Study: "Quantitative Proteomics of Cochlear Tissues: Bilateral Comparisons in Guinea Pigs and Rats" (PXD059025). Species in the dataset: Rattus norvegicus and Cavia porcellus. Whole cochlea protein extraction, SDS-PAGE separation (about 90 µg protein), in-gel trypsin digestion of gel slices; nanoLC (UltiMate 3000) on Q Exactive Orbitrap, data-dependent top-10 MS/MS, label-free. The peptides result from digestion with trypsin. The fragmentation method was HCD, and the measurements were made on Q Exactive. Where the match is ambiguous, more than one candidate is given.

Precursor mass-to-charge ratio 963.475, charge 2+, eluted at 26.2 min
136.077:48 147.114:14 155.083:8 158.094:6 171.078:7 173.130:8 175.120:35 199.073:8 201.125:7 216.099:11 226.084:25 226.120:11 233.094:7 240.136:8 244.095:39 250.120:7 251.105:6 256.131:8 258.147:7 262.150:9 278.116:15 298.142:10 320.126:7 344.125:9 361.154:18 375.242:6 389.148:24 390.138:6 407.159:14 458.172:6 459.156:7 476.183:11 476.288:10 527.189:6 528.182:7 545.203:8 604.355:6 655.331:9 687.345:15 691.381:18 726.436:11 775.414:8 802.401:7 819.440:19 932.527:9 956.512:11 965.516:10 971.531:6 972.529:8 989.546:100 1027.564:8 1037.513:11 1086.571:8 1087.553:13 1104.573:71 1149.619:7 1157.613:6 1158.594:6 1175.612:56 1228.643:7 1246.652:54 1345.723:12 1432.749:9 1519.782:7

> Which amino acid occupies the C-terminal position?
R, that is, arginine.

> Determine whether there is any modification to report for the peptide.
Yes, it carries deamidation on N9.

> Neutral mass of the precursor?
1924.935 Da, which is the difference m/z − 1.00728 multiplied by 2.

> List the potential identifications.
ENYSSVAAN(deam)GIQSQTLSR
Confidence: almost certain

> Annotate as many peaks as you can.
ion	m/z
y1	175.120
y3	375.242
y4	476.288
y6	691.381
y7	819.440
y8	932.527
y9	989.546
y10	1104.573
y11	1175.612
y12	1246.652
y13	1345.723
y14	1432.749
y15	1519.782
b2	244.095
b3	407.159
y1-NH3	158.094
y9-H2O	971.531
y10-H2O	1086.571
y10-NH3	1087.553
y11-NH3	1158.594
y12-H2O	1228.643
b2-H2O	226.084
b3-H2O	389.148
b3-NH3	390.138
b4-H2O	476.183
a2	216.099
int LS-CO	173.130
int LS	201.125
int YS-H2O	233.094
int SVA-H2O	240.136
int NY-CO	250.120
int YS	251.105
int SVA	258.147
int NY	278.116
Y immonium	136.077

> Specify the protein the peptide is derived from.
Cochlin (Coch, A0ABK0LJ20, Rattus norvegicus), residues 124 to 141.

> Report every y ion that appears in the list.
y1, y3, y4, y6, y7, y8, y9, y10, y11, y12, y13, y14 and y15.

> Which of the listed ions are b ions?
b2 and b3.